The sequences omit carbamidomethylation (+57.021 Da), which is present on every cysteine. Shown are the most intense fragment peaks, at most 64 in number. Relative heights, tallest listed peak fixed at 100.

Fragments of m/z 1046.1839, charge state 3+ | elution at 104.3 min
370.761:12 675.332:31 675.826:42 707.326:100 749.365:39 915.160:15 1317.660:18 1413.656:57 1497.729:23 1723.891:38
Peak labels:
675.33 y13-CH4SO^2
707.33 y13^2
749.37 b13^2
1317.66 y24^2
1413.66 y13
1497.73 b13
1723.89 b15
Assignment: YPELPAREELPSDLLPPTSSPM(ox)PSPM(ox)PR
Posterior probability: 60%
Competing matches: n/a
Measured neutral mass: 3135.530 Da

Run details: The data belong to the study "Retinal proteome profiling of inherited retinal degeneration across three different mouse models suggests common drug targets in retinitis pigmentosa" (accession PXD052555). The sample was prepared from Mus musculus. The protease used was trypsin. The spectra come from Q Exactive, and fragmentation was by HCD.